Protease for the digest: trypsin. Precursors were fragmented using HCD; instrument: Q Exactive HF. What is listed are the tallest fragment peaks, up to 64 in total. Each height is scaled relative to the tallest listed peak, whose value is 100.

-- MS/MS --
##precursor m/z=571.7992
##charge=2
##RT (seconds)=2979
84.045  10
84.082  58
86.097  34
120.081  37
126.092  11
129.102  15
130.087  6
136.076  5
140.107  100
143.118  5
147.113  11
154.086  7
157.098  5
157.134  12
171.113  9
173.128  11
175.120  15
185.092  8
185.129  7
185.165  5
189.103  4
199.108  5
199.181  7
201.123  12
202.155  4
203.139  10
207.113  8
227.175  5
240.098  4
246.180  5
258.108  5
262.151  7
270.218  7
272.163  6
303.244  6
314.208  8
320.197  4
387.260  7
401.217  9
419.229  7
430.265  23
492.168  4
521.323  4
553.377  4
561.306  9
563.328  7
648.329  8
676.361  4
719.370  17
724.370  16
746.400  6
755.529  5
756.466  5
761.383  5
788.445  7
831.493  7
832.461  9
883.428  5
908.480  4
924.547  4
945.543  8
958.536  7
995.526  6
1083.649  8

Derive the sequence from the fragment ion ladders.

Precursor m/z 571.7992 at 2+ works out to 1141.584 Da neutral mass.

The y series goes from the C-terminus, and its starting value is water plus a proton (19.018):
y1 147.113: +128.095 = K
y2 246.180: +99.067 = V
y4 430.265: +184.085 = perhaps P + S (order unknown)
y5 561.306: +131.041 = M
y6 724.370: +163.064 = Y
y(n) 908.480: +184.110 = perhaps A + L/I (order unknown)
y(n) 995.526: +87.046 = S
Difference between MH+ and the last y ion: 147.07 = F

Together the steps give FS[184.110 Da]YM[184.085 Da]VK, with each open stretch written as its mass.

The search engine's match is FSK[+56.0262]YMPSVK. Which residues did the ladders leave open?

K[+56.0262] weighs 184.121, for the gap of 184.110.
PS weighs 184.085, for the gap of 184.085.
Whole peptide: calculated 1141.584 Da, measured 1141.584.

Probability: 90%
Fragment ions: 84.082 imm. K-NH3, 120.081 imm. F, 129.102 y1-H2O, 130.087 y1-NH3, 136.076 imm. Y, 147.113 y1, 207.113 a2, 246.180 y2, 401.217 b3-H2O, 419.229 b3, 430.265 y4, 561.306 y5, 724.370 y6, 908.480 y7, 995.526 y8